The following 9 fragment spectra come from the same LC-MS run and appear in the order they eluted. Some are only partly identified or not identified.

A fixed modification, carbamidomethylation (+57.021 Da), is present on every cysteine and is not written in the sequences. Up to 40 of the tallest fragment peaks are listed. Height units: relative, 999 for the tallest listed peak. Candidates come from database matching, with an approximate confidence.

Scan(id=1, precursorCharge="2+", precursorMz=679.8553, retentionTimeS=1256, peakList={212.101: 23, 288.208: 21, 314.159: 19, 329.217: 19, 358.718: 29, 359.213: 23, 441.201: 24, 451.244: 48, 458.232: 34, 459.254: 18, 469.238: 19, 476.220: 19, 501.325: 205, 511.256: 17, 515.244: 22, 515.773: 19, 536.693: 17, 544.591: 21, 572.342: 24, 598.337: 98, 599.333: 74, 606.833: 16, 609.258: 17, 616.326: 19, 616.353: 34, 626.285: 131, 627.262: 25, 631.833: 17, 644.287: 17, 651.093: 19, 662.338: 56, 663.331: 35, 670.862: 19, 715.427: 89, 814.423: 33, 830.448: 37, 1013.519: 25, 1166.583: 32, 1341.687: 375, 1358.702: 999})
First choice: DVLGASAEDVARR (confidence 60%); alternatively anything else (confidence 40%)
Interpreted peaks: 501.33 -> y4, 616.35 -> y5, 598.34 -> y5-H2O, 599.33 -> y5-NH3, 1013.52 -> y10-H2O, 1166.58 -> b12-H2O, 670.86 -> p-H2O++, 1358.70 -> p

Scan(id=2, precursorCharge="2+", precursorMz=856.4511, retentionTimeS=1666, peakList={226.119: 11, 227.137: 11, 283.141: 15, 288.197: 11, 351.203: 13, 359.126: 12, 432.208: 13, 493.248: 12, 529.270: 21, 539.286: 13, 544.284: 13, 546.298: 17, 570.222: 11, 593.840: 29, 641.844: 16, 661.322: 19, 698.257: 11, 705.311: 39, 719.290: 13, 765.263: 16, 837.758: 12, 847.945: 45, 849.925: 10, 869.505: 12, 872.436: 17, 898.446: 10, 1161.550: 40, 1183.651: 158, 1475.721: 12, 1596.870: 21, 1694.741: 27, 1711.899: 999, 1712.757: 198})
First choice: DGKLDPVIGRDEEIR (confidence 90%)
Modified residues: none
Precursor mass error: -1.4 ppm
Bond coverage: 4 of 14
Interpreted peaks: 546.30 -> y4, 661.32 -> y5, 1183.65 -> y10, 1596.87 -> y14, 529.27 -> b5, 283.14 -> b3-H2O, 847.95 -> p-NH3++

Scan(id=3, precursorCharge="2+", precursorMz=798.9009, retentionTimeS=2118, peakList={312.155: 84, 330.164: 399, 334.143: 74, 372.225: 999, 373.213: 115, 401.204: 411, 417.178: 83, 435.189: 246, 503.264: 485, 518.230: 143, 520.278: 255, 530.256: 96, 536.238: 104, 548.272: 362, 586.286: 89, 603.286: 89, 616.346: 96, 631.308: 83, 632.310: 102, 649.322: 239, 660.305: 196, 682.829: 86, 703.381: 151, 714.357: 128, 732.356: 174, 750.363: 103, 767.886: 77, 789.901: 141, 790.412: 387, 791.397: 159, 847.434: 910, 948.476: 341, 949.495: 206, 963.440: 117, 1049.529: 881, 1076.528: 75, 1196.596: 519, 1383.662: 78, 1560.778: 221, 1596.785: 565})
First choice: LTDAFTTGSSIMPQK (confidence 99%)
Modified residues: none
Precursor mass error: +0.5 ppm
Bond coverage: 10 of 14
Interpreted peaks: 372.23 -> y3, 503.26 -> y4, 616.35 -> y5, 703.38 -> y6, 790.41 -> y7, 847.43 -> y8, 948.48 -> y9, 1049.53 -> y10, 1196.60 -> y11, 330.16 -> b3, 401.20 -> b4, 548.27 -> b5, 649.32 -> b6, 750.36 -> b7, 682.83 -> y13-H2O++, 312.16 -> b3-H2O, 530.26 -> b5-H2O, 631.31 -> b6-H2O, 732.36 -> b7-H2O, 963.44 -> b10-H2O, 1076.53 -> b11-H2O, 520.28 -> a5, 789.90 -> p-H2O++, 1596.79 -> p, 435.19 -> internal-TDAF

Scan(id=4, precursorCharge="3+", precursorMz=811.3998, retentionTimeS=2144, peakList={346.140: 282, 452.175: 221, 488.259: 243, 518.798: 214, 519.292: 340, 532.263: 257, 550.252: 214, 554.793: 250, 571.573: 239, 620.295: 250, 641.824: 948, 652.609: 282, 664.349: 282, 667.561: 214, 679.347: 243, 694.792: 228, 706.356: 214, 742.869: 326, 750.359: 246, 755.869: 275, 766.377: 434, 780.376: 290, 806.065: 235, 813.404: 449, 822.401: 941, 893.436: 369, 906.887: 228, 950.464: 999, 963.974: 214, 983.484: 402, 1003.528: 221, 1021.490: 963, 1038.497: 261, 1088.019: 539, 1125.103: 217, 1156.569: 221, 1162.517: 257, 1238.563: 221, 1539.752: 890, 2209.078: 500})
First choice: LISGEHVGSLAMSEAGAGSDVVSMK (confidence 60%); alternatively anything else (confidence 40%)
Interpreted peaks: 822.40 -> y8, 893.44 -> y9, 950.46 -> y10, 1021.49 -> y11, 641.82 -> b13++, 706.36 -> b14++, 1539.75 -> b16, 488.26 -> b10-H2O++

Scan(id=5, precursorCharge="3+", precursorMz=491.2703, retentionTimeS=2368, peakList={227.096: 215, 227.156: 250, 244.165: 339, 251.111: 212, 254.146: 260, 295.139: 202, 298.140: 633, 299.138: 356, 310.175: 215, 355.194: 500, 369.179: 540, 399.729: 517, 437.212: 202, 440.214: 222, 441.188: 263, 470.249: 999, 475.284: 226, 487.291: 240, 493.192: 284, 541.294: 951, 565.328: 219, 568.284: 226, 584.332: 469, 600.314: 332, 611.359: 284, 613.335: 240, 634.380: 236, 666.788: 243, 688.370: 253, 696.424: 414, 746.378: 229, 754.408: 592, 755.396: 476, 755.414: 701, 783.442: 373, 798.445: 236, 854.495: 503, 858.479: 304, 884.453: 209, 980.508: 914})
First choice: YAGVGGLASLLASHR (confidence 90%)
Modified residues: none
Precursor mass error: -3.6 ppm
Bond coverage: 4 of 14
Interpreted peaks: 470.25 -> y4, 696.42 -> y6, 783.44 -> y7, 854.50 -> y8, 565.33 -> y5-H2O, 475.28 -> y9-H2O++, 600.31 -> b7-H2O

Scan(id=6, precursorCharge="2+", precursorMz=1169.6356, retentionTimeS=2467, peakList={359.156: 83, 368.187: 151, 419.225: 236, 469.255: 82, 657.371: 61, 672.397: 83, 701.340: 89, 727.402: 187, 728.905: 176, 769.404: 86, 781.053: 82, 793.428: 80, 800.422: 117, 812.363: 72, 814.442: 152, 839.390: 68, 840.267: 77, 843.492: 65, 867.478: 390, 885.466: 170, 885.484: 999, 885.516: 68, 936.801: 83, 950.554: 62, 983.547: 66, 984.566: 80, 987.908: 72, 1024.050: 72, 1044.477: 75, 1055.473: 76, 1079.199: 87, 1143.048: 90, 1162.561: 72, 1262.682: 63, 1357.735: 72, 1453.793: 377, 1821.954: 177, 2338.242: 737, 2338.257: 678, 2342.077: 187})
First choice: TVFVAPQAAPPPPPPAPVVGDWK (confidence 60%); alternatively anything else (confidence 40%)
Interpreted peaks: 800.42 -> y7, 1453.79 -> y14, 727.40 -> y14++, 814.44 -> b8, 885.48 -> b9, 867.48 -> b9-H2O, 2338.26 -> p

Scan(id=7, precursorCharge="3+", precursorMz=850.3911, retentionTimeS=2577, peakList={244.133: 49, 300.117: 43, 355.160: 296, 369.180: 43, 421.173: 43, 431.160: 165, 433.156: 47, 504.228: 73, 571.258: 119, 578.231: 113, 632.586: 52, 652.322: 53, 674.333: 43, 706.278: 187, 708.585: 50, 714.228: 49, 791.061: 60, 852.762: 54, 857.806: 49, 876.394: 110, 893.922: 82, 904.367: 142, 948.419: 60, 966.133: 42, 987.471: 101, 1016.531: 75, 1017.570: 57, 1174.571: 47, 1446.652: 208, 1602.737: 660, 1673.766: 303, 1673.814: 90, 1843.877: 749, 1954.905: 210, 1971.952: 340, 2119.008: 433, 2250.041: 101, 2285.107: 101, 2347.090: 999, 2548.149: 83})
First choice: DSPMFQGLAGVGGVETVWM[Oxidation]SHGDR (confidence 90%)
Modified residues: oxidation on M19
Precursor mass error: +1.6 ppm
Bond coverage: 11 of 23
Interpreted peaks: 571.26 -> y5, 904.37 -> y7, 1446.65 -> y13, 1602.74 -> y15, 1673.77 -> y16, 893.92 -> y17++, 1843.88 -> y18, 1971.95 -> y19, 2119.01 -> y20, 2250.04 -> y21, 2347.09 -> y22, 300.12 -> b3, 431.16 -> b4, 578.23 -> b5, 706.28 -> b6, 876.39 -> b8, 1954.91 -> y19-NH3, 504.23 -> internal-PMFQ, 674.33 -> internal-PMFQGL

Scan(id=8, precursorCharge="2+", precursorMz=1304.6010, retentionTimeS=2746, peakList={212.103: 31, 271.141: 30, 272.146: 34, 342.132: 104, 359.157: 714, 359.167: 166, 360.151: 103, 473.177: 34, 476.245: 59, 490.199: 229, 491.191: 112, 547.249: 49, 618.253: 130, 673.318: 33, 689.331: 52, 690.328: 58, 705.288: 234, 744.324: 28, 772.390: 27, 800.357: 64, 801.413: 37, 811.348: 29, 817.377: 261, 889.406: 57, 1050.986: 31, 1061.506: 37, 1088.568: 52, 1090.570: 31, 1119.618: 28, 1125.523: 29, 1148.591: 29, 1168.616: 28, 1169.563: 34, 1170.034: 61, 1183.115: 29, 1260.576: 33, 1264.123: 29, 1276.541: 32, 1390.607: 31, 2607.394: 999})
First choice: GNVPSAYQPSFAELEEALSQMPNE (confidence 90%)
Modified residues: none
Precursor mass error: +2.9 ppm
Bond coverage: 9 of 23
Interpreted peaks: 359.16 -> y3, 490.20 -> y4, 618.25 -> y5, 705.29 -> y6, 889.41 -> y8, 1260.58 -> y11, 271.14 -> b3, 689.33 -> b7, 817.38 -> b8, 342.13 -> y3-NH3, 473.18 -> y4-NH3, 800.36 -> b8-NH3, 212.10 -> internal-PN, 547.25 -> internal-PSAYQ

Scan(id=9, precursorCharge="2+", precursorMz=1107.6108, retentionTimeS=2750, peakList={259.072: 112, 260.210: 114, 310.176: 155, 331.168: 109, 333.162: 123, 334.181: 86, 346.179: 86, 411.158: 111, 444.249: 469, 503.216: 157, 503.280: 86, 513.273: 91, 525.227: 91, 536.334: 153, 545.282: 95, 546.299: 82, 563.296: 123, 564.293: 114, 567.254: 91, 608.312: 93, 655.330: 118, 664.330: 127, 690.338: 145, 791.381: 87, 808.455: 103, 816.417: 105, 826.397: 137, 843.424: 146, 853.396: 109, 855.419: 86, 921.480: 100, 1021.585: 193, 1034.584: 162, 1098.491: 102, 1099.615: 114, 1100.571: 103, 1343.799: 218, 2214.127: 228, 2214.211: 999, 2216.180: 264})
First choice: SSVGLYTYPVLQAADILIYK (confidence 90%)
Modified residues: none
Precursor mass error: +3.9 ppm
Bond coverage: 5 of 19
Interpreted peaks: 310.18 -> y2, 536.33 -> y4, 1034.58 -> y9, 1343.80 -> y12, 444.25 -> b5, 690.34 -> b7-H2O, 853.40 -> b8-H2O, 2214.21 -> p

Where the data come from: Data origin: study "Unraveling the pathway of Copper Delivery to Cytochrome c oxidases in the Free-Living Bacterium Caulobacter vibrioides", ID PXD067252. Sample origin: Caulobacter vibrioides NA1000. Sample details: strain: NA1000; material: whole cells. Protein digestion was performed with trypsin. The spectra were recorded on timsTOF Pro.